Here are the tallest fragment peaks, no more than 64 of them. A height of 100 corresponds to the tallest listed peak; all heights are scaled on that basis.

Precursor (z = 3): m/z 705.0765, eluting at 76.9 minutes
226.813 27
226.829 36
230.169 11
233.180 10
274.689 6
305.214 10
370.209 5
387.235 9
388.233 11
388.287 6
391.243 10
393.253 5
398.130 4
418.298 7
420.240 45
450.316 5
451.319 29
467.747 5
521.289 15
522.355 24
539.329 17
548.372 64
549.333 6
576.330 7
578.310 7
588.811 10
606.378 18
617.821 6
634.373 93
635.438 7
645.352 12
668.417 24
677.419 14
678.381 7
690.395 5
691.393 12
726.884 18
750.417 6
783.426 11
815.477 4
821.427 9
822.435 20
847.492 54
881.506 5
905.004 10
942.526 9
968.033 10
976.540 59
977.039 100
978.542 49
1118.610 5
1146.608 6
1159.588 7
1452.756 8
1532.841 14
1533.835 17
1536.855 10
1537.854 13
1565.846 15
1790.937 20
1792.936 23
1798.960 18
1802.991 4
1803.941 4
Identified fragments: y1 (451.319), y2 (548.372), y2^2 (274.689), y8^2 (668.417), y12^2 (847.492), b1 (420.240), b3 (576.330), b6^2 (467.747), b8^2 (588.811), b9^2 (645.352), b10 (1452.756), b10^2 (726.884), b11 (1565.846), b11^2 (783.426), b8-17 (1159.588), a11 (1537.854), tag ion (305.214)
Proposed peptide: (+304.21)-N(+0.98)GVSDRLELYLPK(+304.21) (confidence 99%)
Mods: a TMTpro tag on the N-terminus, deamidation on N1 and a TMTpro tag on K13; Chemical formula: C83[13C]14H159N19[15N]4O28; Calculated monoisotopic mass: 2112.2076 Da; Intensity explained: 30%; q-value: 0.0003; Precursor neutral mass: 2112.208 Da

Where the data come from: Enzymatic digestion was performed using trypsin. Spectra from Orbitrap Fusion Lumos.